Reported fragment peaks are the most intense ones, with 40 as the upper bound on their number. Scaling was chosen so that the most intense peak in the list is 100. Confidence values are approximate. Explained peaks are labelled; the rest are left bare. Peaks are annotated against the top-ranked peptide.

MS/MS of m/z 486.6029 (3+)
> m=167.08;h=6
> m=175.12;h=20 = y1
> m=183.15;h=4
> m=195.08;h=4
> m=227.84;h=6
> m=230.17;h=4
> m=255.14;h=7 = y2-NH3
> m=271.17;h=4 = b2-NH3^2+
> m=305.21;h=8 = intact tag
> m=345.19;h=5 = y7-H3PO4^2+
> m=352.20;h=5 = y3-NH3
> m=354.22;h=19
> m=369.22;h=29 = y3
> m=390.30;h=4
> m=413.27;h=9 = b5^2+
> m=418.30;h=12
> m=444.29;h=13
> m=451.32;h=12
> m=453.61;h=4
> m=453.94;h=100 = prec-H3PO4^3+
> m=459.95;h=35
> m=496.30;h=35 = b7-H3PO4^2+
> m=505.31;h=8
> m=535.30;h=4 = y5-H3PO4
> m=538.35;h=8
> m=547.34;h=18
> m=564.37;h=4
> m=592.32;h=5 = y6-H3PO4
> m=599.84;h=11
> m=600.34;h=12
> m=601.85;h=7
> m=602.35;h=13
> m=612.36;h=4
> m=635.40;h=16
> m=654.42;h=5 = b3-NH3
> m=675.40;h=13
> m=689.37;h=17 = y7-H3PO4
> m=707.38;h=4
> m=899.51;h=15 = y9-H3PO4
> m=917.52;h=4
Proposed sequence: (tmtpro)-RPLPGPS(ph)PPR, 0.99
Modifications: a TMTpro tag on the N-terminus and phosphorylation on S7
Calculated mass: 1456.7876 Da
Cleavages seen: 3 of 9
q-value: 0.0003
Source protein: Regulator of G-protein signaling 12 (RGS12, O14924)
Measured neutral mass: 1456.787 Da

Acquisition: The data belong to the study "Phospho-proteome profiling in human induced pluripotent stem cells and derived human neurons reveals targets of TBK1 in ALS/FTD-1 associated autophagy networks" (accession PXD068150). Organism(s): Homo sapiens. The sample: method: TMTpro 18-plex, Orbitrap HCD MS2. Proteolysis was carried out with trypsin. Fragmentation method: HCD.